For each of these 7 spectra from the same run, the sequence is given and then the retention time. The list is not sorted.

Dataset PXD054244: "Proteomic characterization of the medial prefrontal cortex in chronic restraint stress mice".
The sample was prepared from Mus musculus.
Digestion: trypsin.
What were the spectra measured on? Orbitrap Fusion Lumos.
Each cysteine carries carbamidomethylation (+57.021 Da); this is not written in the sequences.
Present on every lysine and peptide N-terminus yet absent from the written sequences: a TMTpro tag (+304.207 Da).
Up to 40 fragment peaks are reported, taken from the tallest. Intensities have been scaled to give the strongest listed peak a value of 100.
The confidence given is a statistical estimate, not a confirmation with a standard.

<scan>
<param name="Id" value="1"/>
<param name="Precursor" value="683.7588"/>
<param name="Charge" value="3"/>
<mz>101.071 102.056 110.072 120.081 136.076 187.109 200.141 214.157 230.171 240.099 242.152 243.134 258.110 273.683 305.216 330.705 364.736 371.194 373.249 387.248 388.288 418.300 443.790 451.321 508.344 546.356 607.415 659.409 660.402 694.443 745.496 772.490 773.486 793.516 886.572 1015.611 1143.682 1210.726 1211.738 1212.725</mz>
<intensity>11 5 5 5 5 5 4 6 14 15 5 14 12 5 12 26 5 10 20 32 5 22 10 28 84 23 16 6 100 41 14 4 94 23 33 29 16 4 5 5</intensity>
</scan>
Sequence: LQNILEQIVSVGK
Assignment confidence: near certain, 99%
Other candidates: none
Fragment matches:
451.32	y1
508.34	y2
607.42	y3
694.44	y4
793.52	y5
418.30	b1
546.36	b2
660.40	b3
773.49	b4
886.57	b5
1015.61	b6
1143.68	b7
745.50	a4
187.11	internal-VS
214.16	internal-QI-CO
240.10	internal-EQ-H2O
242.15	internal-QI
243.13	internal-LE
258.11	internal-EQ
371.19	internal-LEQ
101.07	Imm-Q
102.06	Imm-E
305.22	cleaved tag
Elution time: 60.0 minutes

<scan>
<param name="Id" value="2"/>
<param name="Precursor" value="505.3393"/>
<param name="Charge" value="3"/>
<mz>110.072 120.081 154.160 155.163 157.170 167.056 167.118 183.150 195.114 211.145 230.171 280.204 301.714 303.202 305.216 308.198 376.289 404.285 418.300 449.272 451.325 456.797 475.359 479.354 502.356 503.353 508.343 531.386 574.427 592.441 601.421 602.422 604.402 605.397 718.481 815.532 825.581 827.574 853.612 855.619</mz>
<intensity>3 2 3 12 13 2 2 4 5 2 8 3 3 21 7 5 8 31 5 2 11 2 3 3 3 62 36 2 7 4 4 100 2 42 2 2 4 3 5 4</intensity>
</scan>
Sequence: VVVPPLPGK
Assignment confidence: near certain, 99%
Other candidates: none
Fragment matches:
451.33	y1
508.34	y2
605.40	y3
303.20	y3^2
718.48	y4
815.53	y5
456.80	y6^2
404.29	b1
503.35	b2
602.42	b3
376.29	a1
475.36	a2
574.43	a3
167.12	internal-PP-CO
183.15	internal-PL-CO
195.11	internal-PP
211.15	internal-PL
308.20	internal-PPL
305.22	cleaved tag
Elution time: 41.5 minutes

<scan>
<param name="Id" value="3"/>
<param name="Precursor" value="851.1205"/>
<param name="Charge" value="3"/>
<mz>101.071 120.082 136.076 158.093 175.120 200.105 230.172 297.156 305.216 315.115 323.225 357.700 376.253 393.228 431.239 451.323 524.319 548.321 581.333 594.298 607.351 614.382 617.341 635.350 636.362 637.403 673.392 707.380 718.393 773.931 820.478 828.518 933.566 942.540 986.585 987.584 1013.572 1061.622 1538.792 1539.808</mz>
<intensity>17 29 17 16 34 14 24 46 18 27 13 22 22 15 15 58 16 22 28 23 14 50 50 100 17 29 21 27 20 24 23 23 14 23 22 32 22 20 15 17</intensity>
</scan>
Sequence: GWSPPLAPGCYQLLLYQAGR
Assignment confidence: near certain, 99%
Other candidates: none
Fragment matches:
175.12	y1
431.24	y4
594.30	y5
707.38	y6
820.48	y7
933.57	y8
1061.62	y9
1538.79	y13
548.32	b2
635.35	b3
942.54	b6
1013.57	b7
158.09	y1-NH3
617.34	b3-H2O
607.35	a3
200.11	internal-QA
315.12	internal-PGC
101.07	Imm-Q
136.08	Imm-Y
305.22	cleaved tag
1539.81	y13 M+1
Elution time: 55.9 minutes

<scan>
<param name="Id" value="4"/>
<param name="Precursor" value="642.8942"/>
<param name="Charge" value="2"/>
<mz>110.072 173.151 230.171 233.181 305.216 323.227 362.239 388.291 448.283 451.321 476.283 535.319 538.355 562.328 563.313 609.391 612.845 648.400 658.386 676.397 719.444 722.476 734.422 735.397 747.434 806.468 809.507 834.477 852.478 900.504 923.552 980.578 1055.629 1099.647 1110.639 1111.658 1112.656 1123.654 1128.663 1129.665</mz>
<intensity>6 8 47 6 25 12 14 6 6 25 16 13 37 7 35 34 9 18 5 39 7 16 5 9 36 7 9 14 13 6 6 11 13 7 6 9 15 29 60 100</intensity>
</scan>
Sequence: GNSLASK
Assignment confidence: near certain, 99%
Other candidates: none
Fragment matches:
451.32	y1
538.36	y2
609.39	y3
722.48	y4
809.51	y5
923.55	y6
362.24	b1
476.28	b2
563.31	b3
676.40	b4
747.43	b5
658.39	b4-H2O
448.28	a2
535.32	a3
648.40	a4
719.44	a5
305.22	cleaved tag
Elution time: 24.1 minutes

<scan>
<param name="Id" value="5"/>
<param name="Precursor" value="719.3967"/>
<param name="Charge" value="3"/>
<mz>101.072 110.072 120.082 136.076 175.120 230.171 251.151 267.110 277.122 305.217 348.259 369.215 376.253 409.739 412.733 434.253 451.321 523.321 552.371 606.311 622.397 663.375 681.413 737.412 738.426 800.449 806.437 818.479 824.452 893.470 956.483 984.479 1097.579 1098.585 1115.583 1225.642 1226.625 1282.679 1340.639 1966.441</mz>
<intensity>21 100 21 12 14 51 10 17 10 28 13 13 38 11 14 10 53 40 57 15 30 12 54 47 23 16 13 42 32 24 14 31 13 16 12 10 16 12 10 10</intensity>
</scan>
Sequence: AFVDSCLQLHETK
Assignment confidence: near certain, 99%
Other candidates: none
Fragment matches:
451.32	y1
552.37	y2
681.41	y3
818.48	y4
409.74	y4^2
376.25	b1
523.32	b2
622.40	b3
737.41	b4
824.45	b5
984.48	b6
1097.58	b7
1225.64	b8
800.45	y4-H2O
806.44	b5-H2O
348.26	a1
956.48	a6
251.15	internal-LH
267.11	internal-HE
101.07	Imm-Q
110.07	Imm-H
120.08	Imm-F
305.22	cleaved tag
1098.59	b7 M+1
Elution time: 37.3 minutes

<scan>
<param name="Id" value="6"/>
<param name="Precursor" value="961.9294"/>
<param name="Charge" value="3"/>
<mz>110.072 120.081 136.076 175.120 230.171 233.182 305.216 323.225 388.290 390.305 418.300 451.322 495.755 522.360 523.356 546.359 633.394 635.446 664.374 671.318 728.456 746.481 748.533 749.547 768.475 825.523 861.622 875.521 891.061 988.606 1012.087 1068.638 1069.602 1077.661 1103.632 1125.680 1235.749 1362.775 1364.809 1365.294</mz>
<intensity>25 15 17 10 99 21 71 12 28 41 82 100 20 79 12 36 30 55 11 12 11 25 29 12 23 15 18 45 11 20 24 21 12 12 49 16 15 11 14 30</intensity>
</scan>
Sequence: IQSLELDKLGTSELLLAK
Assignment confidence: near certain, 99%
Other candidates: none
Fragment matches:
451.32	y1
522.36	y2
635.45	y3
748.53	y4
861.62	y5
1235.75	y9
418.30	b1
546.36	b2
633.39	b3
746.48	b4
875.52	b5
988.61	b6
1103.63	b7
768.48	b8^2
1012.09	b13^2
1068.64	b14^2
390.31	a1
305.22	cleaved tag
Elution time: 54.7 minutes

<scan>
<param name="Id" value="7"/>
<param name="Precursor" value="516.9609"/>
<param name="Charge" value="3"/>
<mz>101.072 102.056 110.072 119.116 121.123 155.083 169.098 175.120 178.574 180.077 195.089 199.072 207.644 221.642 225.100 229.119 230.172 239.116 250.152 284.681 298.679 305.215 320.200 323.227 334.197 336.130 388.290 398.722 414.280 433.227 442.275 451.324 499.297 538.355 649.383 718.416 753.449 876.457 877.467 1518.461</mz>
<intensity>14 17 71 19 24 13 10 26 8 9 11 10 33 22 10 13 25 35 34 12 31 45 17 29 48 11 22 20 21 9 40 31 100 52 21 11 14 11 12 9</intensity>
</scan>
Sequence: HGPAESQSK
Assignment confidence: near certain, 99%
Other candidates: none
Fragment matches:
451.32	y1
538.36	y2
753.45	y4
442.28	b1
221.64	b1^2
499.30	b2
250.15	b2^2
298.68	b3^2
334.20	b4^2
398.72	b5^2
649.38	b4-H2O
433.23	b6-H2O^2
414.28	a1
155.08	internal-GP
169.10	internal-PA
101.07	Imm-Q
102.06	Imm-E
110.07	Imm-H
305.22	cleaved tag
Elution time: 18.7 minutes